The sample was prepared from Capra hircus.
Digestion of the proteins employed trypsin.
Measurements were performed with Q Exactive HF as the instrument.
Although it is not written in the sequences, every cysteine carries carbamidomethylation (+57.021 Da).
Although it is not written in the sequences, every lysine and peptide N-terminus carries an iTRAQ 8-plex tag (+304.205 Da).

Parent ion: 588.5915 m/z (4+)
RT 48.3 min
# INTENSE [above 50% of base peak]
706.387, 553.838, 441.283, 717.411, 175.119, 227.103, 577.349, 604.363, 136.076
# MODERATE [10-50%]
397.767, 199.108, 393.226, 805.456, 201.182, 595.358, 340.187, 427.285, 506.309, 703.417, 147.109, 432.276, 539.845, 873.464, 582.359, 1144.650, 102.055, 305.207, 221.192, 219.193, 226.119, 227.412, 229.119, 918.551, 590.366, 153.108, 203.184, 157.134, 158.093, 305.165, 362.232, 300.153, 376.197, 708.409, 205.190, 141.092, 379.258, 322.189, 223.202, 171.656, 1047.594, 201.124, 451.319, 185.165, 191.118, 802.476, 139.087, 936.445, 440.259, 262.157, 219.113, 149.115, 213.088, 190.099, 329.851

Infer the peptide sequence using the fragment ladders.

From precursor m/z 588.5915 and charge 4+, the neutral mass comes to 2350.337 Da.

y ions in order from the C-terminus, measured from water plus a proton (19.018):
y1 175.119: +156.101 = R
y2 322.189: +147.070 = F
y3 393.226: +71.037 = A
y4 506.309: +113.083 = L/I
y5 577.349: +71.040 = A
y6 706.387: +129.038 = E
y7 805.456: +99.069 = V
y8 918.551: +113.095 = L/I
y9 1047.594: +129.043 = E
y10 1144.650: +97.056 = P
Remaining mass between the last y ion and MH+: 1206.69 = an open gap

From these steps alone: [1206.69]PELVEALAFR. L stands for leucine or isoleucine, which have the same mass.

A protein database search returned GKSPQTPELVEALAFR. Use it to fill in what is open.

1206.69 = [+304.2054]-GK[+304.2054]SPQT (calculated 1206.718)
Whole peptide: calculated 2350.347 Da, measured 2350.337.

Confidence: very strong, 99%
Assignments: 706.387 is y6 | 553.838 is b5 2+ | 441.283 is b3 2+ | 717.411 is b8 2+ | 175.119 is y1 | 227.103 is int(PE) | 577.349 is y5 | 604.363 is b6 2+ | 397.767 is b2 2+ | 199.108 is int(TP) | 393.226 is y3 | 805.456 is y7 | 595.358 is b6-H2O 2+ | 340.187 is int(PEL) | 506.309 is y4 | 432.276 is b3-H2O 2+ | 1144.650 is y10 | 102.055 is imm E | 226.119 is int(PQ) | 229.119 is int(VE) | 918.551 is y8 | 158.093 is y1-NH3 | 305.165 is y2-NH3 | 362.232 is b1 | 300.153 is int(VEA) | 376.197 is y3-NH3 | 708.409 is b8-H2O 2+ | 322.189 is y2 | 1047.594 is y9 | 201.124 is int(VE-CO) | 191.118 is int(AF-CO) | 219.113 is int(AF)